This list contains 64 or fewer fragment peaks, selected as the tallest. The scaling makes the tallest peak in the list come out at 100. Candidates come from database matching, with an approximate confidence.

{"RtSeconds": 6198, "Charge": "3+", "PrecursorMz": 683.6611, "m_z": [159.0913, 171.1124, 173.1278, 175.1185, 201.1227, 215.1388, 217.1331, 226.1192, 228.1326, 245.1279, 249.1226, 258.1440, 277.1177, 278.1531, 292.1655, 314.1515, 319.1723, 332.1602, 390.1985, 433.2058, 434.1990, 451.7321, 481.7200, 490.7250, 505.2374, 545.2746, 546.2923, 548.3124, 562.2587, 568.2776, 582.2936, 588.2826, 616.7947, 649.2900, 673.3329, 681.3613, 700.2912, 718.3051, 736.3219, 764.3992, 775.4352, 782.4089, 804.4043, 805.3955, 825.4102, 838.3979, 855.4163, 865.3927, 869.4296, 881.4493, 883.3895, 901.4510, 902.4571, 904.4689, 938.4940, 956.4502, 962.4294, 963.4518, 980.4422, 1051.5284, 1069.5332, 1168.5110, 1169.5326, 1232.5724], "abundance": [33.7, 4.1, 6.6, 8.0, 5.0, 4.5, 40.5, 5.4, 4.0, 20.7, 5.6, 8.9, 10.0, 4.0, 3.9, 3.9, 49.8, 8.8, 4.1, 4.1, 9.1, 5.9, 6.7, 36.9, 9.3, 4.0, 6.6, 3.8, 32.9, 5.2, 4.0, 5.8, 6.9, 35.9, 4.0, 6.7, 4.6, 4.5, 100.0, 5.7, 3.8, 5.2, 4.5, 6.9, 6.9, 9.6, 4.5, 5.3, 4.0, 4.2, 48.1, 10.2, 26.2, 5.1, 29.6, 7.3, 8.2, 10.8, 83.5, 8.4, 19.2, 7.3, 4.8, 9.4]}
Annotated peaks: 736.3219 (y8), 980.4422 (y10), 319.1723 (y3), 883.3895 (y9), 217.1331 (internal PF-CO), 490.7250 (y10++), 649.2900 (y7), 562.2587 (y6), 938.4940 (b8), 245.1279 (internal PF), 1069.5332 (b9), 277.1177 (internal FE), 505.2374 (y5), 434.1990 (y4), 258.1440 (internal TVG), 332.1602 (internal PFS), 1051.5284 (b9-H2O), 962.4294 (y10-H2O), 175.1185 (y1), 1168.5110 (y12), 681.3613 (b5), 481.7200 (y10-H2O++), 173.1278 (internal TV-CO), 764.3992 (b6-H2O), 249.1226 (internal FE-CO), 782.4089 (b6), 568.2776 (b4), 201.1227 (internal TV), 215.1388 (internal IT), 718.3051 (y8-H2O), 292.1655 (b2), 314.1515 (internal PFS-H2O)
Candidate: YKFEITVGMPFSSGADGSR (prob. 99%)
Precursor error: -2.9 ppm
Intensity explained: 74%
Backbone bonds with an ion: 15 of 18
Protein: Wolframin (WFS1, O76024)
Stretches of unproven order: Y1-K2, F3-E4, G17-S18

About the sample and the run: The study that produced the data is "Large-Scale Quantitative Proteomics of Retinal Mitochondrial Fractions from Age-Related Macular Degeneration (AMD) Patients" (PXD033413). The material is from Homo sapiens. Conditions of this sample: material: retinal pigment epithelium, organelle-enriched fraction; clinical group: early AMD (Minnesota Grading System stage 2). Proteolysis was carried out with trypsin. The instrument in this experiment was Orbitrap Fusion Lumos.